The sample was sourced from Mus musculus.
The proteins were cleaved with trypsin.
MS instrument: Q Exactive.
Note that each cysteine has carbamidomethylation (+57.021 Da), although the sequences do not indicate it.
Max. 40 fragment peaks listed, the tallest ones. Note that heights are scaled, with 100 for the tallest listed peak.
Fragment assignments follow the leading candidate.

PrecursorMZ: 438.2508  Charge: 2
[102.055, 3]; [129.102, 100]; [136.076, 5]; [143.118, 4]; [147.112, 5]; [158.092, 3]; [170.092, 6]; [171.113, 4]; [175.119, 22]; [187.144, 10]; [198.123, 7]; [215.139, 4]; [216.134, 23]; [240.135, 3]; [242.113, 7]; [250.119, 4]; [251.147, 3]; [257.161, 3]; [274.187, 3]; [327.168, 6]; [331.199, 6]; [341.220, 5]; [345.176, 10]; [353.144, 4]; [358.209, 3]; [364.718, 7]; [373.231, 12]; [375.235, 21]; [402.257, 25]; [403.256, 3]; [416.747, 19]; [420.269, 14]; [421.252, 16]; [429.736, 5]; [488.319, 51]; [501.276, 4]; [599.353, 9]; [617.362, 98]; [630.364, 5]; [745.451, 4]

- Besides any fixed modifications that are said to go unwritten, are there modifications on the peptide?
  Yes. The peptide carries the following: carbamylation on the N-terminus.

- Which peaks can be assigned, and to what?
  102.055 E immonium, 158.092 y1-NH3+, 175.119 y1+, 187.144 internal IT-CO, 215.139 internal IT, 242.113 b2-NH3+, 257.161 y2-NH3+, 274.187 y2+, 358.209 y3-NH3+, 364.718 y6-NH3++, 373.231 y6++, 375.235 y3+, 429.736 precursor-NH3++, 488.319 y4+, 599.353 y5-H2O+, 617.362 y5+, 745.451 y6+

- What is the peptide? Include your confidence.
  (+43.01)-SKEITVR (90%)

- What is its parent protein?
  Probable ATP-dependent RNA helicase DDX5 (Ddx5, Q61656), residues 79 to 85 (not unique: other genes encoding it, 1).

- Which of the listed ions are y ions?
  y1, y2, y3, y4, y5 and y6.

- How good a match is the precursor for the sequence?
  Calculation gives m/z 438.2509, hence an error of -0.2 ppm.

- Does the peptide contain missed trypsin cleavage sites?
  1 altogether: after K2.